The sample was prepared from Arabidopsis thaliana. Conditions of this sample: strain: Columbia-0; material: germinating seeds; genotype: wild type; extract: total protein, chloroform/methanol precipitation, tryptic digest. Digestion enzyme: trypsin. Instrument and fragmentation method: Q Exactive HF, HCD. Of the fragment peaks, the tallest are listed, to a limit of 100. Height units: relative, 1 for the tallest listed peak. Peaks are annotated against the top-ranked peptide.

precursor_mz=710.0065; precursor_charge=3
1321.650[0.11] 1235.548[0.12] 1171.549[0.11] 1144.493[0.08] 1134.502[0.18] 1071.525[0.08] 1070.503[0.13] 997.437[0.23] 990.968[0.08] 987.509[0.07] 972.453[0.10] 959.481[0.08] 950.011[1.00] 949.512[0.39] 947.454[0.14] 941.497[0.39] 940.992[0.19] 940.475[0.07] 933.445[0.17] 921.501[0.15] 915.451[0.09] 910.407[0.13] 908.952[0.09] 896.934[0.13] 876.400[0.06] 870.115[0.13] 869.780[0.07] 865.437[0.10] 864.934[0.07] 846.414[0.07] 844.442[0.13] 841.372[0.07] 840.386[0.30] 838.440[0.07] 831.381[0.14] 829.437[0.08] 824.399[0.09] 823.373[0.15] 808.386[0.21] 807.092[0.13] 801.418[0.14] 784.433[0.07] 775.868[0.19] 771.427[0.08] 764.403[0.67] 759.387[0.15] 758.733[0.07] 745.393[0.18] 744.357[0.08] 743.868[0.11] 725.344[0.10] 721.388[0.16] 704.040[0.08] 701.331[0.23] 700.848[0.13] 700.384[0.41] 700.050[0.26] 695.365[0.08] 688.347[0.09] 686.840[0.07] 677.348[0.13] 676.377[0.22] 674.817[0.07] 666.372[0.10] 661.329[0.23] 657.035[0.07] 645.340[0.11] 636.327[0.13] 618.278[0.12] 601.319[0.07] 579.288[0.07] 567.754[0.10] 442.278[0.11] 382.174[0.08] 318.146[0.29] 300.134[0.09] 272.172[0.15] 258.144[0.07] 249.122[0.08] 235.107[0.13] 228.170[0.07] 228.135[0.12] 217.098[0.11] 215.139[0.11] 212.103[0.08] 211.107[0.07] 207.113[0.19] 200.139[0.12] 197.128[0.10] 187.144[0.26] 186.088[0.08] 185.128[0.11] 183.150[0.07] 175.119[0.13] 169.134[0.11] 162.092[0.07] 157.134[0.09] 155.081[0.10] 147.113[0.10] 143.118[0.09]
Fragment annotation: [(272.172, "y2"), (579.288, "y5"), (823.373, "y7"), (910.407, "y8"), (997.437, "y9"), (1134.502, "y10"), (567.754, "y10 2+"), (1235.548, "y11"), (618.278, "y11 2+"), (674.817, "y12 2+"), (725.344, "y13 2+"), (775.868, "y14 2+"), (840.386, "y15 2+"), (896.934, "y16 2+"), (947.454, "y17 2+"), (990.968, "y18 2+"), (235.107, "b2"), (846.414, "y8-CH4SO"), (933.445, "y9-CH4SO"), (1070.503, "y10-CH4SO"), (1171.549, "y11-CH4SO"), (743.868, "y14-CH4SO 2+"), (808.386, "y15-CH4SO 2+"), (831.381, "y15-H2O 2+"), (864.934, "y16-CH4SO 2+"), (915.451, "y17-CH4SO 2+"), (217.098, "b2-H2O"), (318.146, "b3-H2O"), (207.113, "a2"), (865.437, "y16-CH4SO 2+ isotope")]
Assignment: FSTIETTLTHSSPM(ox)SYGRP
Estimated probability: 98%
Modified residues: oxidation on M14; Molecular formula: C92H142N24O32S; Calculated mass: 2126.9943 Da; Precursor error: +1.6 ppm; Matched intensity: 30%; Backbone bonds with an ion: 14 of 18; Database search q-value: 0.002; Protein: 12S seed storage protein CRB (CRB, P15456); Protein positions: 435-453; Organism: Arabidopsis thaliana; Residues the ladder does not order: P13-M14, S15-G17, R18-P19